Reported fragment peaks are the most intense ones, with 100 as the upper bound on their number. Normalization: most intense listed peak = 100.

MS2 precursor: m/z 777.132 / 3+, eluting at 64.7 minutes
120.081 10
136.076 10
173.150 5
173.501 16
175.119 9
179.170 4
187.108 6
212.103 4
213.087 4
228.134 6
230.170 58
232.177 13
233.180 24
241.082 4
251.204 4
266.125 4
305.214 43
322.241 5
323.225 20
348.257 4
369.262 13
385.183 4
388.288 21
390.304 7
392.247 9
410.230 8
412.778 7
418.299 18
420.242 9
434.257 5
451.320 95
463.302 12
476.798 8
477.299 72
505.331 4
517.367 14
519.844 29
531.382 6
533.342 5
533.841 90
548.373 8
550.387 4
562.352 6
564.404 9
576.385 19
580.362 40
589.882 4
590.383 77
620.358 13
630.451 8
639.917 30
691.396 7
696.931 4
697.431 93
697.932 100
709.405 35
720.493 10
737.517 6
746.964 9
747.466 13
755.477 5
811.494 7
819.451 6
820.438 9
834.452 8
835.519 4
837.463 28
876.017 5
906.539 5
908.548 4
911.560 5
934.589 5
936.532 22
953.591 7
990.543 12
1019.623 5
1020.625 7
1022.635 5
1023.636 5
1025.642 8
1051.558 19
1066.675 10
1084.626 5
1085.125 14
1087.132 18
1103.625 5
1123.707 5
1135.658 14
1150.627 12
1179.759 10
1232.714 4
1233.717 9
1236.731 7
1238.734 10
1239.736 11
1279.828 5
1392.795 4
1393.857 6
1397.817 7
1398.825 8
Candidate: [TMTpro]-K[TMTpro]SELIVDVQEEK[TMTpro]
Match confidence: firm
Modifications: a TMTpro tag on the N-terminus, a TMTpro tag on K1 and a TMTpro tag on K12 | Formula: C85[13C]21H180N18[15N]6O32 | Monoisotopic mass: 2328.3722 Da | Explained intensity: 58% | Taxon: Rattus norvegicus | Order not fixed by the main ion series: none
Identified fragments: 228.134 -> internal-VQ, 305.214 -> whole tag, 369.262 -> b1++, 410.230 -> y4-H2O++, 412.778 -> b2++, 451.320 -> y1, 477.299 -> b3++, 533.841 -> b4++, 562.352 -> y2-H2O, 580.362 -> y2, 590.383 -> b5++, 639.917 -> b6++, 691.396 -> y3-H2O, 697.431 -> b7++, 697.932 -> b7++ iso1, 709.405 -> y3, 737.517 -> b1, 746.964 -> b8++, 747.466 -> b8++ iso1, 819.451 -> y4-H2O, 820.438 -> y4-NH3, 837.463 -> y4, 936.532 -> y5, 953.591 -> b3, 1051.558 -> y6, 1066.675 -> b4, 1150.627 -> y7, 1179.759 -> b5, 1393.857 -> b7

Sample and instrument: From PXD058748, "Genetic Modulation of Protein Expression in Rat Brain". Organism of origin: Rattus norvegicus. Sample details: material: whole brain. The protease used was trypsin. Instrument: Orbitrap Fusion (fragmentation by HCD).